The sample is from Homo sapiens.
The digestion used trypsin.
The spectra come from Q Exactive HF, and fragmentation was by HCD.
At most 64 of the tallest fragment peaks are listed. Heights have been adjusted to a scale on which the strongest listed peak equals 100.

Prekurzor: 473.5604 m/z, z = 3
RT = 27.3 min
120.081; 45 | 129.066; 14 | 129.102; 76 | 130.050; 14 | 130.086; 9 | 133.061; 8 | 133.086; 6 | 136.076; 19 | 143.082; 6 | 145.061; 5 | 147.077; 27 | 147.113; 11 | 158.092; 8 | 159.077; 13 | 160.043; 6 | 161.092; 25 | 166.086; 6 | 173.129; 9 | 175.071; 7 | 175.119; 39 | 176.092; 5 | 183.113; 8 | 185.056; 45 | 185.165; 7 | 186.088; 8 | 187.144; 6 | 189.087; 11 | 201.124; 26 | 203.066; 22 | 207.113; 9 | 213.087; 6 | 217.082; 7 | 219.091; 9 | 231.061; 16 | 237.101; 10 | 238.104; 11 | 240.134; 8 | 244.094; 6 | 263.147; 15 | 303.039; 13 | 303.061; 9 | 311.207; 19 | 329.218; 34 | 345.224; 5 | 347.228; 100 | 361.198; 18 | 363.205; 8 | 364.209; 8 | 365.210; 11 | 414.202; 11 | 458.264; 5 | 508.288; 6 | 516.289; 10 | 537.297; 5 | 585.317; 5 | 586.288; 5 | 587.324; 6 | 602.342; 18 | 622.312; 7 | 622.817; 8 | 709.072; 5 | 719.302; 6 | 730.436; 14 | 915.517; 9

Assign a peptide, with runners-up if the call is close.
1. DDDGTGQKQIWR 99%

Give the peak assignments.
[(175.119, "y1"), (203.066, "a2"), (361.198, "y2"), (602.342, "y4"), (231.061, "b2"), (730.436, "y5"), (915.517, "y7"), (158.092, "y1-NH3"), (458.264, "y7 2+"), (585.317, "y4-NH3"), (537.297, "y9 2+")]

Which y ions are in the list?
y1, y2, y4, y5, y7 and y9.

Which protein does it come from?
Gelsolin (GSN, P06396), residues 440 to 451.